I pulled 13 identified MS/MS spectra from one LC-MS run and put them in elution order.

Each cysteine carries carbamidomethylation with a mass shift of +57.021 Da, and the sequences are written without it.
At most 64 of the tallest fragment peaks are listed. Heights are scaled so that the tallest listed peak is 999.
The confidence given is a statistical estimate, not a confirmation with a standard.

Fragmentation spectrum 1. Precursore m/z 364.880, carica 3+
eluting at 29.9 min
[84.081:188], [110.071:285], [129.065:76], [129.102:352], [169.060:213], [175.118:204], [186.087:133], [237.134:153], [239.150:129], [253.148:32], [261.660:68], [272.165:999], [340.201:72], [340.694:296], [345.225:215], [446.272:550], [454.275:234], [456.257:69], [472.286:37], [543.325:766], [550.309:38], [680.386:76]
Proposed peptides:
1. GQKVHPTGIR (99%)
Formula: C47H81N17O13 | Protein match: Small ribosomal subunit protein uS3 (rpsC, Q88QM9)
What each peak is: 84.081: Imm-K-NH3; 110.071: Imm-H; 169.060: b2-NH3; 175.118: y1; 186.087: b2; 237.134: internal-VH; 272.165: y5(2+); 340.694: y6(2+); 345.225: y3; 446.272: y4; 454.275: y8(2+); 543.325: y5; 550.309: b5; 680.386: y6

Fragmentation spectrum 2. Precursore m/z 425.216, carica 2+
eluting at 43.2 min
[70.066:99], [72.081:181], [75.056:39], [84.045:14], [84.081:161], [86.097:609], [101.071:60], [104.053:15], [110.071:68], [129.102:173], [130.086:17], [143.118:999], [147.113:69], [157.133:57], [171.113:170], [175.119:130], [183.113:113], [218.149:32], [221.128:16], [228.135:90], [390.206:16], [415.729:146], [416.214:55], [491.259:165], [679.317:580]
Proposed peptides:
1. GIGMTSQR (99%)
Formula: C33H60N12O12S | Protein match: Protein-L-isoaspartate O-methyltransferase (pcm, A0A4D6XF37)
What each peak is: 84.045: Imm-Q-NH3; 86.097: Imm-L/I; 101.071: Imm-Q; 104.053: Imm-M; 143.118: a2; 171.113: b2; 175.119: y1; 228.135: b3; 390.206: y3; 416.214: precursor-H2O(2+); 491.259: y4; 679.317: y6

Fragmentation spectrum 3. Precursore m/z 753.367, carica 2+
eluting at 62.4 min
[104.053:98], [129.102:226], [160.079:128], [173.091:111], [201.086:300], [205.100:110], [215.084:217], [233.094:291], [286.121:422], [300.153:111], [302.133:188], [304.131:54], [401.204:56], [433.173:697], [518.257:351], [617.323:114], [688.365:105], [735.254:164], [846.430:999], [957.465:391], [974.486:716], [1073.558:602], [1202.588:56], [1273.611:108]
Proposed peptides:
1. MTAEVQGTAVANGEK (99%)
Formula: C61H104N18O24S | Protein match: Phosphate-specific transport system accessory protein PhoU (phoU, Q88C58)
What each peak is: 104.053: Imm-M; 129.102: y1-H2O; 173.091: internal-TA; 201.086: internal-AE; 205.100: a2; 215.084: b2-H2O; 233.094: b2; 286.121: b3-H2O; 300.153: internal-AEV; 302.133: internal-TAE; 304.131: b3; 401.204: internal-TAEV; 433.173: b4; 518.257: y5; 617.323: y6; 688.365: y7; 846.430: y9; 957.465: y10-NH3; 974.486: y10; 1073.558: y11; 1202.588: y12

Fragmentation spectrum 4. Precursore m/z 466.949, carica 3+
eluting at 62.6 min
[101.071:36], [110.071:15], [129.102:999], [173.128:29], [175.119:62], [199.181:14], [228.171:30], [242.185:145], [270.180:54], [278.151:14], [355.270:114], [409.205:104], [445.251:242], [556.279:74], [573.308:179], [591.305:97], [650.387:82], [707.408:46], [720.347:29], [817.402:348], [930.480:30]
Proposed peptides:
1. VKLKIPEGTQTGK (99%)
Formula: C62H111N17O19 | Protein match: Chaperone protein DnaJ (dnaJ, Q88DU3)
What each peak is: 101.071: Imm-Q; 129.102: y1-H2O; 228.171: b2; 355.270: internal-LKI; 409.205: y8(2+); 573.308: y6-H2O; 591.305: y6; 650.387: y12(2+); 720.347: y7; 817.402: y8; 930.480: y9

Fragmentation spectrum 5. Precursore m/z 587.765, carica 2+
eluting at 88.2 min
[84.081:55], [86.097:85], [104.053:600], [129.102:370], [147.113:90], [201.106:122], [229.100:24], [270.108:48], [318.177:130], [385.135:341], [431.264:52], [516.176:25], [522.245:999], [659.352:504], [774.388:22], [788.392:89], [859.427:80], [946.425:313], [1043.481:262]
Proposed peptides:
1. MPGDDPMLGNK (99%)
Formula: C48H79N13O17S2 | Protein match: Protein-export membrane protein SecF (secF, Q88PL4)
What each peak is: 84.081: Imm-K-NH3; 86.097: Imm-L/I; 104.053: Imm-M; 129.102: y1-H2O; 147.113: y1; 201.106: a2; 229.100: b2; 270.108: internal-PGD; 318.177: y3; 385.135: internal-PGDD; 431.264: y4; 516.176: b5; 522.245: y10(2+); 659.352: y6; 774.388: y7; 946.425: y9; 1043.481: y10

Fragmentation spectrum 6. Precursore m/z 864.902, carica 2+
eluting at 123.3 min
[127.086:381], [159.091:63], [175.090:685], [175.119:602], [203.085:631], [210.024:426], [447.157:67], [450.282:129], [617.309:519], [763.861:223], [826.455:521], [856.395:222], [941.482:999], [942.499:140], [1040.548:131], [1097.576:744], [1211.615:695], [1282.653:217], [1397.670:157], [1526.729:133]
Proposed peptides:
1. AMEDANGVDFTQFKR (99%)
Formula: C74H113N21O25S | Protein match: Aminopeptidase N (pepN, Q88LB8)
What each peak is: 175.090: a2; 175.119: y1; 203.085: b2; 447.157: b4; 450.282: y3; 763.861: y13(2+); 826.455: y6; 856.395: precursor-NH3(2+); 941.482: y7; 1040.548: y8; 1097.576: y9; 1211.615: y10; 1282.653: y11; 1397.670: y12; 1526.729: y13

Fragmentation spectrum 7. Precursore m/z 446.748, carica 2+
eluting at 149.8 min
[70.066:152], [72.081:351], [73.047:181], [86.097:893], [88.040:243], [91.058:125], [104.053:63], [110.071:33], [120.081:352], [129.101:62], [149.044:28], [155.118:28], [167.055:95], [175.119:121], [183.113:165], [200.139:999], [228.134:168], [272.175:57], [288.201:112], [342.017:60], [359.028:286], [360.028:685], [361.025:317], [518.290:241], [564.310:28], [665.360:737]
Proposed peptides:
1. NLFTELR (95%)
Formula: C40H65N11O12 | Protein match: UPF0178 protein PP_5221 (PP_5221, Q88CG0)
What each peak is: 86.097: Imm-L/I; 120.081: Imm-F; 175.119: y1; 200.139: a2; 228.134: b2; 288.201: y2; 518.290: y4; 665.360: y5

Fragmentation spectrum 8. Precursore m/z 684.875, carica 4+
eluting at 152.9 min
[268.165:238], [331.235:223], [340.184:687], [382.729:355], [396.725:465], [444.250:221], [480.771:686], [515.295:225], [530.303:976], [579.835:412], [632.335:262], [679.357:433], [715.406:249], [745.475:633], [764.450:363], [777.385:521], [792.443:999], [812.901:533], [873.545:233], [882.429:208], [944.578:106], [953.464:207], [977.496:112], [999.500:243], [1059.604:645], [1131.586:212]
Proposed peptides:
1. LRHSANIPAVVYGGNQDAQSLTILAK (90%)
Formula: C120H198N36O37 | Protein match: Large ribosomal subunit protein bL25 (rplY, Q88PX7)
What each peak is: 268.165: internal-PAV; 331.235: y3; 340.184: b6(2+); 396.725: b7(2+); 480.771: b9(2+); 530.303: b10(2+); 579.835: b11(2+); 679.357: b6; 745.475: y7; 764.450: a7; 792.443: b7; 873.545: y8; 944.578: y9; 1059.604: b10

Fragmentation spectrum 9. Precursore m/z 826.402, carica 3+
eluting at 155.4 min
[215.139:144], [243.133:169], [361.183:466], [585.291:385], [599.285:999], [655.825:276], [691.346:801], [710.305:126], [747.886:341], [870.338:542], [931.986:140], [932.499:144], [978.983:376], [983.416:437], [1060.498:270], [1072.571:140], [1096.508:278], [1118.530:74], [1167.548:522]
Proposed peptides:
1. IEYDPNRTAHIALLCYADGER (99%)
Formula: C107H165N31O35S | Protein match: Large ribosomal subunit protein uL2 (rplB, Q88QN2)
What each peak is: 215.139: a2; 243.133: b2; 361.183: y3; 599.285: b10(2+); 655.825: b11(2+); 691.346: b12(2+); 710.305: y6; 747.886: b13(2+); 870.338: y7; 978.983: y17(2+); 983.416: y8; 1060.498: b9; 1096.508: y9; 1167.548: y10

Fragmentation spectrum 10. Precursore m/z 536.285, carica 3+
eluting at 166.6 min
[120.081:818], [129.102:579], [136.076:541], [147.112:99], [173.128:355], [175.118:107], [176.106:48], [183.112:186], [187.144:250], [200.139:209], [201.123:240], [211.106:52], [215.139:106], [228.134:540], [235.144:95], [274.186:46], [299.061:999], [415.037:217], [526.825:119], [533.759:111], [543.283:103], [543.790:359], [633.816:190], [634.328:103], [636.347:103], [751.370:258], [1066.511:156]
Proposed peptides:
1. LNISLDSLDADRFK (90%)
Formula: C70H115N19O24 | Protein match: GTP 3',8-cyclase (moaA, Q88E69)
What each peak is: 120.081: Imm-F; 129.102: y1-H2O; 147.112: y1; 200.139: a2; 211.106: b2-NH3; 228.134: b2; 533.759: y9(2+); 633.816: y11(2+); 636.347: y5; 751.370: y6; 1066.511: y9

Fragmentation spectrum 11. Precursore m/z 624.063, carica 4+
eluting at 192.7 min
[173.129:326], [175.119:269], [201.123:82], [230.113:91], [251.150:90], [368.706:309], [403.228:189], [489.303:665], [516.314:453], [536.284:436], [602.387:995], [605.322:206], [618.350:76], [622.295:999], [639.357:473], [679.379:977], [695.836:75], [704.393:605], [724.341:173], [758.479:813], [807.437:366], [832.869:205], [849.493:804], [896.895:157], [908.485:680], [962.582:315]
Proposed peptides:
1. HLDGLPGGHMLDFGCGAGVLGATLK (90%)
Formula: C109H173N31O32S2 | Protein match: Ribosomal RNA small subunit methyltransferase C (rsmC, Q88PT7)
What each peak is: 251.150: b2; 489.303: y5; 536.284: b5; 602.387: y6; 622.295: b12(2+); 695.836: b13(2+); 724.341: b14(2+); 758.479: y8; 832.869: b16(2+); 896.895: b18(2+)
Probably mixed in: GATGRPVPLLTQYLLDR, charge 3, m/z 624.02; its peaks: 175.119: y1; 230.113: b3; 403.228: y3; 516.314: y4; 639.357: b7; 679.379: y5; 807.437: y6; 849.493: b9; 908.485: y7; 962.582: b10

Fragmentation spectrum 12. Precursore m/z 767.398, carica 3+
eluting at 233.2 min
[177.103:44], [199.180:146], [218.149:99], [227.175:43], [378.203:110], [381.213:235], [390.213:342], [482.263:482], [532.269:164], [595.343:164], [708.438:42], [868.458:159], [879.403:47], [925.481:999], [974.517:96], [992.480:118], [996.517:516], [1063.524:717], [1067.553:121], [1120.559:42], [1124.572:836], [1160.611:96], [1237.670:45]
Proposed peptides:
1. GFGCDKLTLAIGAAGCLLTYAK (99%)
Formula: C102H166N26O30S2 | Protein match: DNA mismatch repair protein MutS (mutS, Q88ME7)
What each peak is: 177.103: a2; 199.180: internal-LL-CO; 218.149: y2; 227.175: internal-LL; 378.203: internal-LTY; 381.213: y3; 482.263: y4; 532.269: b10(2+); 595.343: y5; 708.438: y6; 868.458: y7; 879.403: b8; 925.481: y8; 992.480: b9; 996.517: y9; 1063.524: b10; 1067.553: y10; 1124.572: y11; 1237.670: y12

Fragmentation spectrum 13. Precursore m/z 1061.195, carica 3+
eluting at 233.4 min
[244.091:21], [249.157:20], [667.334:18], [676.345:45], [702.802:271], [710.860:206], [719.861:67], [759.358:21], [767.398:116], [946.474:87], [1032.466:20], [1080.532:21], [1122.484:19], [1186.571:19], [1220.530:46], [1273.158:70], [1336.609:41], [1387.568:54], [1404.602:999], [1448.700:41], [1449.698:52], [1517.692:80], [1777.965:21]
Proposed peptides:
1. YLQADFDKVSIASLLLPSGMNGDEDLNQK (90%)
Formula: C139H221N35O48S | Protein match: Catabolite repression control protein (PP_5292, Q88C91)
What each peak is: 249.157: a2; 667.334: b12-H2O(2+); 676.345: b12(2+); 702.802: y13(2+); 710.860: b13-H2O(2+); 719.861: b13(2+); 767.398: b14-H2O(2+); 1032.466: y9; 1080.532: b9; 1220.530: y11; 1387.568: y13-NH3; 1404.602: y13; 1517.692: y14; 1777.965: b16

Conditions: The sample was sourced from Pseudomonas putida KT2440. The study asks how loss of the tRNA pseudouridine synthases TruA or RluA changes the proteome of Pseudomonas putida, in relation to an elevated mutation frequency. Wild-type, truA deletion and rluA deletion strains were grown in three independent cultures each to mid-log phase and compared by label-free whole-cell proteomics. The digestion used trypsin. Spectra from LTQ Orbitrap XL.